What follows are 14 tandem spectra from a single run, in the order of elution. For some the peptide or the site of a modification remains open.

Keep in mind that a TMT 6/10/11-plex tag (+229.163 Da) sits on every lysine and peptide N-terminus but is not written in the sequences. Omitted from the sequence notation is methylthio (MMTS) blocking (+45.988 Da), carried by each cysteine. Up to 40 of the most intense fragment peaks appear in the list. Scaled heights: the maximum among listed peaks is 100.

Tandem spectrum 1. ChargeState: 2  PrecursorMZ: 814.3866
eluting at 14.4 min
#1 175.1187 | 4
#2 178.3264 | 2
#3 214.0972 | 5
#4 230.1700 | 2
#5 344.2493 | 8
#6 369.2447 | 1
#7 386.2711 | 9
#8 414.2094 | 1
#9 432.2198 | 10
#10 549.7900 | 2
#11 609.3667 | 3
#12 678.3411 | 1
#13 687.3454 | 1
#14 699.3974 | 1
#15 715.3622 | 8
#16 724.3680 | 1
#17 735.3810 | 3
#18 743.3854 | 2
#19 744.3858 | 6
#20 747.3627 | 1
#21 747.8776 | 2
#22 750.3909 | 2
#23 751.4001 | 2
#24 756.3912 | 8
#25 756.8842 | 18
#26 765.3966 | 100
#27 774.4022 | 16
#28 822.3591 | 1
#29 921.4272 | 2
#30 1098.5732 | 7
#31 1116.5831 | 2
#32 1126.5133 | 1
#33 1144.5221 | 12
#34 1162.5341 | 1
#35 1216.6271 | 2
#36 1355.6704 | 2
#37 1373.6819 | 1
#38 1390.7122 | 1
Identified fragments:
* 175.1187 = y1
* 230.1700 = cleaved tag
* 386.2711 = b1
* 414.2094 = y3-H2O
* 432.2198 = y3
* 549.7900 = b9-H3PO4++
* 609.3667 = b4-H3PO4
* 678.3411 = b11-H3PO4++
* 765.3966 = precursor-H3PO4++
* 822.3591 = y7
* 921.4272 = y8
* 1098.5732 = b9-H3PO4
* 1144.5221 = y11-H3PO4
* 1355.6704 = b11-H3PO4
Peptide matches: {"RPGS(+79.97)VSSTDQER": "fairly high, 90%"}

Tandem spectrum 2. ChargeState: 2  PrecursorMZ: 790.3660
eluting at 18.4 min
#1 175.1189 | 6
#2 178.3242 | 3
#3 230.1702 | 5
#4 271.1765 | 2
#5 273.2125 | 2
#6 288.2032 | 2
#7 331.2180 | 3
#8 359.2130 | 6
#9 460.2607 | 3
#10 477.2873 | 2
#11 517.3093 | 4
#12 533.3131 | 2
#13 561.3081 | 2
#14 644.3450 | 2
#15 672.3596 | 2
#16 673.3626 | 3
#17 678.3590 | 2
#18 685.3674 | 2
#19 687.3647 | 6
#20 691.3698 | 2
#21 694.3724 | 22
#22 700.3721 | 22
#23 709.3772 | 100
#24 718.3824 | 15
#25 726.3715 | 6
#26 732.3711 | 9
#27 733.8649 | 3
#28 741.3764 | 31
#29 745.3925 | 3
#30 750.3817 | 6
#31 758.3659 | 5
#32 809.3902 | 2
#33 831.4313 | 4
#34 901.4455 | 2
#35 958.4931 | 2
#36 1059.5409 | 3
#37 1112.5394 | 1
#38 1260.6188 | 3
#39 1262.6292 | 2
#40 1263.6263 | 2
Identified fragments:
* 175.1189 = y1
* 230.1702 = cleaved tag
* 271.1765 = y2-NH3
* 288.2032 = y2
* 331.2180 = a1
* 359.2130 = b1
* 460.2607 = b2
* 517.3093 = y4
* 533.3131 = a3
* 561.3081 = b3
* 644.3450 = b4-CH4SO
* 673.3626 = y6-H3PO4
* 741.3764 = precursor-H3PO4++
* 745.3925 = b5-CH4SO
* 758.3659 = precursor-CH4SO++
* 809.3902 = b5
Peptide matches: {"ETTM(+15.99)TSS(+79.97)TQIR": "low, 55%", "ETTM(+15.99)TS(+79.97)STQIR": "very low, 35%", "ETTM(+15.99)T(+79.97)SSTQIR": "very low, 5%"}
These differ only in where the modification sits.

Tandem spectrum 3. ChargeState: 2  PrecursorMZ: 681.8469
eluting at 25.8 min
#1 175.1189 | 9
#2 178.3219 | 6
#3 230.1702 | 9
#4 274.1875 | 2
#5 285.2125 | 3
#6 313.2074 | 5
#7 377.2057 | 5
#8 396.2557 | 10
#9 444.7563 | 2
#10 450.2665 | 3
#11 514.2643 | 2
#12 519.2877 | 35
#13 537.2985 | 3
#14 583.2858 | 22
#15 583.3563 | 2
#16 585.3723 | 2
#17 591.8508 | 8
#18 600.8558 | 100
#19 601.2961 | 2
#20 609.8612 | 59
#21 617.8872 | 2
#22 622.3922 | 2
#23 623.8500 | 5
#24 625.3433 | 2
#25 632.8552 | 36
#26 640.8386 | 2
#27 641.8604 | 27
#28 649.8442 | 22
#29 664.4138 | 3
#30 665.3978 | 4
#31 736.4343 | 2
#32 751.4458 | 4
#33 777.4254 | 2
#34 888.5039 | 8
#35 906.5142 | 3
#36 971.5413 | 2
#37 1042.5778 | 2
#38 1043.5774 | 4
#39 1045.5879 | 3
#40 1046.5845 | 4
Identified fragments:
* 175.1189 = y1
* 230.1702 = cleaved tag
* 274.1875 = y2
* 377.2057 = b1
* 444.7563 = y8-H3PO4++
* 450.2665 = b2-CH4SO
* 514.2643 = b2
* 583.2858 = b3-H3PO4
* 585.3723 = y5
* 632.8552 = precursor-H3PO4++
* 649.8442 = precursor-CH4SO++
* 664.4138 = y6-H2O
* 665.3978 = y6-NH3
* 751.4458 = y7-H3PO4
* 888.5039 = y8-H3PO4
Peptide matches: {"M(+15.99)HS(+79.97)PPTIVR": "high, 98%"}

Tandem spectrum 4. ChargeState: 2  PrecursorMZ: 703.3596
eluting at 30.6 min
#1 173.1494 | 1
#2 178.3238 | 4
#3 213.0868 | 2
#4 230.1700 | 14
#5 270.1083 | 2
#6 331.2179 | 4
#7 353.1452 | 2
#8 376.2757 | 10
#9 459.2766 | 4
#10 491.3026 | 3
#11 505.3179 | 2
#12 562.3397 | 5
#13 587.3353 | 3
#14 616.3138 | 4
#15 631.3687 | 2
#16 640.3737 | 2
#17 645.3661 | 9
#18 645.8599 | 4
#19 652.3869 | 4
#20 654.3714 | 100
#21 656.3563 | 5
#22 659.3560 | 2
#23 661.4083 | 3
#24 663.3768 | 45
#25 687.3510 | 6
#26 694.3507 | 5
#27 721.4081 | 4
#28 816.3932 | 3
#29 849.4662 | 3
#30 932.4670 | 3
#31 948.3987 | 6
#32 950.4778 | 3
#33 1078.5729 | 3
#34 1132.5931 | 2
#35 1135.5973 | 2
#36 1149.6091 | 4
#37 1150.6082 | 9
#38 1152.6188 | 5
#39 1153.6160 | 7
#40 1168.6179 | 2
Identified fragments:
* 230.1700 = cleaved tag
* 331.2179 = b1
* 376.2757 = y1
* 459.2766 = b2
* 505.3179 = y2
* 587.3353 = b3
* 652.3869 = y3
* 654.3714 = precursor-H3PO4++
* 656.3563 = b4-H3PO4
* 694.3507 = precursor-H2O++
* 721.4081 = y4-H3PO4
* 849.4662 = y5-H3PO4
* 932.4670 = b6-H3PO4
Peptide matches: {"TQQS(+79.97)FEK": "high, 99%"}

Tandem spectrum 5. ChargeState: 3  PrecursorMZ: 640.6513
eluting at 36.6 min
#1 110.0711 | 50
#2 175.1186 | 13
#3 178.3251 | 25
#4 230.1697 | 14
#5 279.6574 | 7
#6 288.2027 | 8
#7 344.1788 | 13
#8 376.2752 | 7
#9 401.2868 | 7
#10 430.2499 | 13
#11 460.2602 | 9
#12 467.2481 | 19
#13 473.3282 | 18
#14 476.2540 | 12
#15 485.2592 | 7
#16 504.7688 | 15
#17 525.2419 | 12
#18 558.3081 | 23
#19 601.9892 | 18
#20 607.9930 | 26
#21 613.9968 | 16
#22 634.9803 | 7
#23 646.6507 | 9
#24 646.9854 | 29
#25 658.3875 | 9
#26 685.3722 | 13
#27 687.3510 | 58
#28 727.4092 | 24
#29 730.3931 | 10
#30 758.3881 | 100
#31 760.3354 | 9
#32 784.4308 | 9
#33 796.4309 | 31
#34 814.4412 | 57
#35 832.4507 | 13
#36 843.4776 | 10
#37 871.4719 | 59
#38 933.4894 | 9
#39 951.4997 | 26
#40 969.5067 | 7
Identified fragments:
* 110.0711 = immonium H
* 175.1186 = y1
* 230.1697 = cleaved tag
* 288.2027 = y2
* 401.2868 = y3
* 430.2499 = b2
* 476.2540 = y8-H3PO4++
* 504.7688 = b7++
* 525.2419 = y8++
* 558.3081 = b3
* 607.9930 = precursor-H3PO4+++
* 634.9803 = precursor-NH3+++
* 658.3875 = y5
* 687.3510 = b4
* 727.4092 = y6-H3PO4
* 730.3931 = a5
* 758.3881 = b5
* 760.3354 = b11++
* 814.4412 = y7-H3PO4
* 843.4776 = a6
* 871.4719 = b6
* 951.4997 = y8-H3PO4
Peptide matches: {"AEQEAIHSS(+79.97)QEIIR": "fairly high, 95%"}

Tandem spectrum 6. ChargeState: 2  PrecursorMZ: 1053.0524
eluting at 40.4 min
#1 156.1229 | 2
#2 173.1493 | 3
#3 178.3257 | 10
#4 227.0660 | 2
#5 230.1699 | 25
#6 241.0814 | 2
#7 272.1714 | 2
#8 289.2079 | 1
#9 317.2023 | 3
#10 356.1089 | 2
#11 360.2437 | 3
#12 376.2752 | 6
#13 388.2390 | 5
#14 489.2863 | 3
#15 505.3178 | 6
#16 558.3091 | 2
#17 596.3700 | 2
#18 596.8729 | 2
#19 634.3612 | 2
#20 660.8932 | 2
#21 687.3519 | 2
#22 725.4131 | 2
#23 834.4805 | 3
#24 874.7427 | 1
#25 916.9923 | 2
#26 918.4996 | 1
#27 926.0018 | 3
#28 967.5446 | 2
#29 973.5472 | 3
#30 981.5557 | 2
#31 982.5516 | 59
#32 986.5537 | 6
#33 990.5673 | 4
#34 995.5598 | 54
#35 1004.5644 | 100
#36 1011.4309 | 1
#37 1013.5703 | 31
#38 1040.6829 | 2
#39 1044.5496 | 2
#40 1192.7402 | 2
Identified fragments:
* 230.1699 = cleaved tag
* 289.2079 = a1
* 317.2023 = b1
* 360.2437 = a2
* 376.2752 = y1
* 388.2390 = b2
* 489.2863 = b3
* 505.3178 = y2
* 558.3091 = b4-H3PO4
* 596.3700 = y6++
* 596.8729 = y6++ M+1
* 634.3612 = y3
* 660.8932 = y7++
* 687.3519 = b5-H3PO4
* 725.4131 = y8++
* 834.4805 = y5
Peptide matches: {"SATS(+79.97)EEKSLEEK": "fairly high, 90%"}

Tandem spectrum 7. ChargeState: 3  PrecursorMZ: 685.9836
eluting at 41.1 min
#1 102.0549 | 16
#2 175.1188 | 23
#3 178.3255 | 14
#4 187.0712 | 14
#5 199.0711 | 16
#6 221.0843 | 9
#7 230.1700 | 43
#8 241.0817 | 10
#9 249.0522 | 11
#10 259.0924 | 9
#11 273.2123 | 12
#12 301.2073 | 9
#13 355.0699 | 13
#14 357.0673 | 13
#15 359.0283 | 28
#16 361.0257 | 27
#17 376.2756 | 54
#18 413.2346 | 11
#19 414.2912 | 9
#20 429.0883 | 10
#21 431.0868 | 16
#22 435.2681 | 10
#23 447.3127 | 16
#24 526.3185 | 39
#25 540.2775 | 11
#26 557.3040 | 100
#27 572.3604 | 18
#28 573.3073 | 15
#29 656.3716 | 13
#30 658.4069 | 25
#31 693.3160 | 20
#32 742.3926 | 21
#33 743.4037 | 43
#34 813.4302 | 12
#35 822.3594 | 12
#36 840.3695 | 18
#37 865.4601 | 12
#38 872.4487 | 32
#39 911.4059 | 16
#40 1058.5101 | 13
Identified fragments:
* 102.0549 = immonium E
* 175.1188 = y1
* 187.0712 = GE internal
* 230.1700 = cleaved tag
* 241.0817 = EE-H2O internal
* 259.0924 = EE internal
* 413.2346 = b3-H3PO4
* 526.3185 = b4-H3PO4
* 540.2775 = y5-NH3
* 557.3040 = y5
* 656.3716 = y6
* 693.3160 = b5-H2O
* 742.3926 = b6-H3PO4
* 743.4037 = y7
* 813.4302 = b7-H3PO4
* 822.3594 = b6-H2O
* 840.3695 = b6
* 872.4487 = y8
* 911.4059 = b7
* 1058.5101 = y10
Peptide matches: {"GGS(+79.97)ISEASGEESVPLGDR": "high, 99%"}

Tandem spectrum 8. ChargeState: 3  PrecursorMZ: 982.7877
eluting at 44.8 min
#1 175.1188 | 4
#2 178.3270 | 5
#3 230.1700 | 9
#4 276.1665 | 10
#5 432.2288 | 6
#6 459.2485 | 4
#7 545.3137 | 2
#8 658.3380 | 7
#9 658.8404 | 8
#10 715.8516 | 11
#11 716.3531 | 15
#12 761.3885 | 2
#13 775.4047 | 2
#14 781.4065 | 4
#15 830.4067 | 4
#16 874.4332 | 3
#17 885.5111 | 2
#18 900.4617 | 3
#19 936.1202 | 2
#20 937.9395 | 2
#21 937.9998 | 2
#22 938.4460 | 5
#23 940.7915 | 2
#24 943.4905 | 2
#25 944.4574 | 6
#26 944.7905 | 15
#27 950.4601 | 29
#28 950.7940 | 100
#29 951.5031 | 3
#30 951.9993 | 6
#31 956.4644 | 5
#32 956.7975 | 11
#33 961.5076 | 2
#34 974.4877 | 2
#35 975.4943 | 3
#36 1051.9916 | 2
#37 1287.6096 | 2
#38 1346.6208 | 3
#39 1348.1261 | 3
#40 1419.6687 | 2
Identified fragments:
* 175.1188 = y1
* 230.1700 = cleaved tag
* 276.1665 = y2
* 432.2288 = b2
* 459.2485 = b6++
* 545.3137 = b3
* 658.3380 = b10++
* 658.8404 = b10++ M+1
* 715.8516 = b11++
* 716.3531 = b11++ M+1
* 761.3885 = b5
* 900.4617 = b6-NH3
* 937.9395 = b15++
* 974.4877 = y10-H3PO4
Peptide matches: {"SDISERPSVDDVESETGS(+79.97)TGALETR": "very low, 35%", "SDISERPSVDDVESET(+79.97)GSTGALETR": "very low, 25%", "SDISERPSVDDVESETGST(+79.97)GALETR": "very low, 20%"}
These differ only in where the modification sits.

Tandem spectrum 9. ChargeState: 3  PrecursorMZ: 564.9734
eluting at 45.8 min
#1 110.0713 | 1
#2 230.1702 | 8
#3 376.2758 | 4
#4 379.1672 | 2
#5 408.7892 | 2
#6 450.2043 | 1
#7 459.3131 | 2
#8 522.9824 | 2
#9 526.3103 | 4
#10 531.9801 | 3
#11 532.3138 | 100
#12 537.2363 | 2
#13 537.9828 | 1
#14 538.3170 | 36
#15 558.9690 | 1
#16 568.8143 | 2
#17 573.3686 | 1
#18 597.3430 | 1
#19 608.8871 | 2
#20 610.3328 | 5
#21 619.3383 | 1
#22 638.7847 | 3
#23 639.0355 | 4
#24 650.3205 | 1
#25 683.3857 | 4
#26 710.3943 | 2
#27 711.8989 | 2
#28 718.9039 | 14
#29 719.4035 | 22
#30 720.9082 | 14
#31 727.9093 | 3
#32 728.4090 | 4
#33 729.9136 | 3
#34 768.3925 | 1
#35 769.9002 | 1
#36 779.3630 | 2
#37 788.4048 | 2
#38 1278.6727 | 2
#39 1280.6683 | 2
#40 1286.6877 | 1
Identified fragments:
* 230.1702 = cleaved tag
* 376.2758 = y1
* 379.1672 = b1
* 408.7892 = y3-H3PO4++
* 450.2043 = b2
* 459.3131 = y2-H3PO4
* 532.3138 = precursor-H3PO4+++
* 537.2363 = b3
* 558.9690 = precursor-H2O+++
* 568.8143 = b6++
* 573.3686 = y6-H3PO4++
* 608.8871 = y7-H3PO4++
* 610.3328 = b7-H3PO4++
* 650.3205 = b4
* 779.3630 = b5
Peptide matches: {"CASLEKT(+79.97)K": "high, 99%"}

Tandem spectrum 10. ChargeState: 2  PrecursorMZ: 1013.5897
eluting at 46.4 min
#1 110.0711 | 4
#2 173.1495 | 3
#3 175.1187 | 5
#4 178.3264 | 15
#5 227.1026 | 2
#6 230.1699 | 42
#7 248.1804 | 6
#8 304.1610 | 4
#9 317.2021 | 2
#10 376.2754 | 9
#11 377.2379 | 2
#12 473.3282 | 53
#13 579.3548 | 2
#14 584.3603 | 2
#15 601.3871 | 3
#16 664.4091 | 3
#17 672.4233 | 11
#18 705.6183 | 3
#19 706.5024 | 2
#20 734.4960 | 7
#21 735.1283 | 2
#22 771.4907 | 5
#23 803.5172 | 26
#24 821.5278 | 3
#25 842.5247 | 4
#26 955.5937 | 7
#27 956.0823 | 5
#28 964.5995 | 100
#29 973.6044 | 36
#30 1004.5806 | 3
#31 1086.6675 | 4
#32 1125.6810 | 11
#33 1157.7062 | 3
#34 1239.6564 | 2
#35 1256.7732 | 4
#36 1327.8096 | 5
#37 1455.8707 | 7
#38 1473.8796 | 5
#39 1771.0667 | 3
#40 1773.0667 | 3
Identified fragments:
* 230.1699 = cleaved tag
* 376.2754 = y1
* 377.2379 = b1
* 473.3282 = y2
* 579.3548 = b7-H3PO4++
* 584.3603 = y3-NH3
* 601.3871 = y3
* 664.4091 = b9-H3PO4++
* 672.4233 = y4
* 706.5024 = a2
* 734.4960 = b2
* 771.4907 = y5
* 803.5172 = b3-H3PO4
* 842.5247 = y6
* 964.5995 = precursor-H3PO4++
* 1004.5806 = precursor-H2O++
* 1086.6675 = b6-H3PO4
* 1125.6810 = y9
* 1157.7062 = b7-H3PO4
* 1256.7732 = b8-H3PO4
* 1327.8096 = b9-H3PO4
* 1455.8707 = b10-H3PO4
Peptide matches: {"FKS(+79.97)PSVAVAQPK": "fairly high, 95%"}

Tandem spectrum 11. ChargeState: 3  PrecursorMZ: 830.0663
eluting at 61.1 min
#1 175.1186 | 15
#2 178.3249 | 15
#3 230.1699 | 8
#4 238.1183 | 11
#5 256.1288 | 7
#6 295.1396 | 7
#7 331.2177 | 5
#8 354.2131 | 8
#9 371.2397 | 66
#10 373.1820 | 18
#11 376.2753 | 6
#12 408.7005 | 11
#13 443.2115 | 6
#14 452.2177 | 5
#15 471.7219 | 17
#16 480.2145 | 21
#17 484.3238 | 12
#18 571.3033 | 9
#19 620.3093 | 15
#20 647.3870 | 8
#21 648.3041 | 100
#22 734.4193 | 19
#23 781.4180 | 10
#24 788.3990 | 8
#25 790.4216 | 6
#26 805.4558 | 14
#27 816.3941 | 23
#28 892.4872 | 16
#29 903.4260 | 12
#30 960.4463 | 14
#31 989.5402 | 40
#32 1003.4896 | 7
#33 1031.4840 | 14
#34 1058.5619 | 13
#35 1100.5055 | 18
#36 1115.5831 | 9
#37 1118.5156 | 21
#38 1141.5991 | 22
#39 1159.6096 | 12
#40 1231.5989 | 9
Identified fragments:
* 175.1186 = y1
* 230.1699 = cleaved tag
* 238.1183 = PAS-H2O internal
* 256.1288 = PAS internal
* 331.2177 = b1
* 354.2131 = y3-NH3
* 371.2397 = y3
* 452.2177 = a2
* 480.2145 = b2
* 484.3238 = y4
* 620.3093 = a4
* 647.3870 = y5
* 648.3041 = b4
* 734.4193 = y6
* 788.3990 = a6
* 805.4558 = y7
* 816.3941 = b6
* 892.4872 = y8
* 903.4260 = b7
* 960.4463 = b8
* 989.5402 = y9
* 1003.4896 = a9
* 1031.4840 = b9
* 1058.5619 = y10-H3PO4
* 1100.5055 = b10-H2O
* 1118.5156 = b10
* 1159.6096 = y11-H3PO4
* 1231.5989 = b11
Peptide matches: {"TCPAPASGASLTS(+79.97)PSASYIPVR": "high, 98%"}

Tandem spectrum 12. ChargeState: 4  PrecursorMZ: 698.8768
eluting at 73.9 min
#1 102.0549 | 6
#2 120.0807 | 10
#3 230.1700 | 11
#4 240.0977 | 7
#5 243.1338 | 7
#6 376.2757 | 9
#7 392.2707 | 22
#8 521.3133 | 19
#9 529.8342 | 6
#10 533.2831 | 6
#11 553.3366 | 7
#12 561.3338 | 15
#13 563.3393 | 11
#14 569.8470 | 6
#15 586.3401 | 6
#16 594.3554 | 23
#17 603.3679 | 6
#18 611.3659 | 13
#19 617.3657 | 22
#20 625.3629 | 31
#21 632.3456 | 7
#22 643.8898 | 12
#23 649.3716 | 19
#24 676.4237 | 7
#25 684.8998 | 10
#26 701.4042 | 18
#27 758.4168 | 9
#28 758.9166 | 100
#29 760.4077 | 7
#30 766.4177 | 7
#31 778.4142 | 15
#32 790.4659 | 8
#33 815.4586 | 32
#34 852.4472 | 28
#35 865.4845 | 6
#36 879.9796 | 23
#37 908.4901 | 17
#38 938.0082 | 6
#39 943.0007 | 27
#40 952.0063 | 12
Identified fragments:
* 120.0807 = immonium F
* 230.1700 = cleaved tag
* 533.2831 = y4
* 563.3393 = b3
* 676.4237 = b4
* 790.4659 = b5
* 865.4845 = b12-H2O++
Peptide matches: {"SFVLNLGKDSNNLCLHFNPR": "low, 60%"}

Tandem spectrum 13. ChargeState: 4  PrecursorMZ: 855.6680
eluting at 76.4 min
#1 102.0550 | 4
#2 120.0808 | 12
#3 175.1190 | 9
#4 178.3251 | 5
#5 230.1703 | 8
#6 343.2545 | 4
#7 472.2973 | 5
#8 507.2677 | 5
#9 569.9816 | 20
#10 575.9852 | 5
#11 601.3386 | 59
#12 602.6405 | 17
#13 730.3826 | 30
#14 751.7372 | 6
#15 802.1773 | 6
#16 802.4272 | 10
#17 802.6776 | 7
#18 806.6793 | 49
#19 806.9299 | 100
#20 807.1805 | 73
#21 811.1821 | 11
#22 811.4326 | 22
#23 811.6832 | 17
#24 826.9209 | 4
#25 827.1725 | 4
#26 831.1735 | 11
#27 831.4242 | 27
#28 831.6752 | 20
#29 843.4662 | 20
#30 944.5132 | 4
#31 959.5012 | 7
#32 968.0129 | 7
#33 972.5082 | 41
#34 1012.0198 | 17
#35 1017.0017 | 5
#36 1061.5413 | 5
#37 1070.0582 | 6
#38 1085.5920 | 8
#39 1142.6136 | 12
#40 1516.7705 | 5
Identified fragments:
* 102.0550 = immonium E
* 120.0808 = immonium F
* 175.1190 = y1
* 230.1703 = cleaved tag
* 343.2545 = b1
* 472.2973 = b2
* 601.3386 = b3
* 602.6405 = y15+++
* 730.3826 = b4
* 831.1735 = precursor-H3PO4++++
* 831.4242 = precursor-H3PO4++++ M+1
* 831.6752 = precursor-H3PO4++++ M+2
* 843.4662 = b5
* 944.5132 = a6
* 972.5082 = b6
* 1017.0017 = y18-H3PO4++
* 1085.5920 = b7
* 1142.6136 = b8
* 1516.7705 = b12-H3PO4
Peptide matches: {"LEEELELGFSAS(+79.97)PPSRSPPRFELSS(+79.97)LR": "very low, 15%", "LEEELELGFSAS(+79.97)PPSRS(+79.97)PPRFELSSLR": "very low, 15%", "LEEELELGFSAS(+79.97)PPSRSPPRFELS(+79.97)SLR": "very low, 10%", "LEEELELGFSASPPSRS(+79.97)PPRFELSS(+79.97)LR": "very low, 10%"}
These differ only in where the modification sits.

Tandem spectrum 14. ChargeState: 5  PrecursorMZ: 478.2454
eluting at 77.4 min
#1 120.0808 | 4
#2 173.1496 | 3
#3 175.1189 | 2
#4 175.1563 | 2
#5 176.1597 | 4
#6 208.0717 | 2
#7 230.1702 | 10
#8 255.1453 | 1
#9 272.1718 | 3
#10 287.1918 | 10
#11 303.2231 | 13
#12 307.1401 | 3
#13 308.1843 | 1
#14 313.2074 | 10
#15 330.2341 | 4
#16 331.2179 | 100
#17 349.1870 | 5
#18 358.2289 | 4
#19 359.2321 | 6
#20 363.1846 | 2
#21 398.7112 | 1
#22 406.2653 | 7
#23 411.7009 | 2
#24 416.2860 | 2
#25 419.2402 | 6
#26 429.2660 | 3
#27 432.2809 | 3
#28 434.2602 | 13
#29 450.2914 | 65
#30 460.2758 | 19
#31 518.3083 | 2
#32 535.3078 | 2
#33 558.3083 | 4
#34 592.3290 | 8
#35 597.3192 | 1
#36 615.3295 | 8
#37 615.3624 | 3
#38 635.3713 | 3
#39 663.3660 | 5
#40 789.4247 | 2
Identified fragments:
* 120.0808 = immonium F
* 175.1189 = y1
* 230.1702 = cleaved tag
* 255.1453 = y2-NH3
* 272.1718 = y2
* 303.2231 = a1
* 308.1843 = y5++
* 331.2179 = b1
* 419.2402 = y3
* 450.2914 = a2
* 460.2758 = b2-H2O
* 518.3083 = y4
* 535.3078 = b3
* 592.3290 = b4
* 615.3624 = y5
* 635.3713 = a5
* 663.3660 = b5
* 789.4247 = y7
Peptide matches: {"TFGGAPGFSLGS(+79.97)PLSSPVFPR": "medium, 75%", "TFGGAPGFS(+79.97)LGSPLSSPVFPR": "very low, 15%", "TFGGAPGFSLGSPLSS(+79.97)PVFPR": "very low, 5%"}
These differ only in where the modification sits.

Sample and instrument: Sampled organism(s): Mus musculus. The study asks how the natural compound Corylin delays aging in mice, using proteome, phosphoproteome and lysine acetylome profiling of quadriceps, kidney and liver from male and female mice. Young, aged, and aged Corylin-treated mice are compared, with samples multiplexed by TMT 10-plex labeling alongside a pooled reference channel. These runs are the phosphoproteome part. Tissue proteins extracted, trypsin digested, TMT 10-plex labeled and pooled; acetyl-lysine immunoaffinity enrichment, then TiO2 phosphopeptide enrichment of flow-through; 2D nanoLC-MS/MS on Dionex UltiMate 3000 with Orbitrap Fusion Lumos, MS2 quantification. The protein sample was treated with trypsin for digestion. MS/MS acquired on Orbitrap Fusion Lumos.